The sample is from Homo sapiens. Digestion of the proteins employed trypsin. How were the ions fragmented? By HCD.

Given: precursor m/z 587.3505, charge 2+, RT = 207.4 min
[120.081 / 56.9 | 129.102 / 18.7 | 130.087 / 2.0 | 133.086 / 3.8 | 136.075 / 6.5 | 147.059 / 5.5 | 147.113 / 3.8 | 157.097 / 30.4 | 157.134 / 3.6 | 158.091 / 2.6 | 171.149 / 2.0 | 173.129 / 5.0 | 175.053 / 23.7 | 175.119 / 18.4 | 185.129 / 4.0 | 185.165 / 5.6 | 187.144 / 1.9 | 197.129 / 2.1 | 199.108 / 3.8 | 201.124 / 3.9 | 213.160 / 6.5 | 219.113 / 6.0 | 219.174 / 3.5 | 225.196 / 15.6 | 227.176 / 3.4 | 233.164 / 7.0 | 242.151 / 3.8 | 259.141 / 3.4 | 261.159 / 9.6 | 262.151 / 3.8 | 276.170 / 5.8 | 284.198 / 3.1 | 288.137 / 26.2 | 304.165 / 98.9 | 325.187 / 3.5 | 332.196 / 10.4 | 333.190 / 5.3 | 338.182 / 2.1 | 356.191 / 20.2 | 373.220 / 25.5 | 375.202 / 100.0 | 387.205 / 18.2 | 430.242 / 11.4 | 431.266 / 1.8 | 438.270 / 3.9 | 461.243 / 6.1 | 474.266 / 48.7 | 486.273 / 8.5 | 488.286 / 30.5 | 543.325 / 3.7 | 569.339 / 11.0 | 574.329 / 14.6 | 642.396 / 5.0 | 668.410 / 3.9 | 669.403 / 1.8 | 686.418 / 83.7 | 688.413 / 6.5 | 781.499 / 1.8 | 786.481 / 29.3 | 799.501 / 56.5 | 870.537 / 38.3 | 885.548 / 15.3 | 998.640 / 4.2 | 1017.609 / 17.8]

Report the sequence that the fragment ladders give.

A neutral mass of 1172.686 Da follows from the precursor at m/z 587.3505 with charge 2+.

y-ion series, C-terminus onward, starting at 19.018 (water plus a proton):
y1 175.119: +156.101 = R
y2 276.170: +101.051 = T
y3 373.220: +97.050 = P
y4 474.266: +101.046 = T
y6 686.418: +212.152 = a gap consistent with L/I + V
y7 799.501: +113.083 = L/I
y8 870.537: +71.036 = A
y9 1017.609: +147.072 = F
Last y -> MH+ (whole peptide): 156.08 = a gap consistent with R, or G + V

b series, N-terminal residue first, counted from a proton (1.007):
b(n) 157.097: +156.090 = a gap consistent with R, or G + V
b(n) 304.165: +147.068 = F
b(n) 375.202: +71.037 = A
b(n) 488.286: +113.084 = L/I

Together the steps give <156.090>FAL<212.152>TPTR, with each open stretch written as its mass. Leu and Ile weigh the same, so both are written L.

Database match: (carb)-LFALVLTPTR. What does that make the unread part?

156.090 = (carb)-L (calculated 156.090)
212.152 = VL (calculated 212.152)
Peptide mass: 1172.692 Da (calculated).

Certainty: near certain
Peaks accounted for: imm. F 120.081, a1 129.102, b1 157.097, int(AL-CO) 157.134, y1-NH3 158.091, y1 175.119, int(AL) 185.129, int(LV-CO) 185.165, int(TP) 199.108, int(LV) 213.160, int(FA) 219.113, y2-NH3 259.141, y2 276.170, int(ALV) 284.198, b2 304.165, int(FAL) 332.196, y3-NH3 356.191, y3 373.220, b3 375.202, int(FALV) 431.266, y4 474.266, b4 488.286, b5-H2O 569.339, y6-H2O 668.410, y6 686.418, y7-H2O 781.499, y7 799.501, y8 870.537, y9 1017.609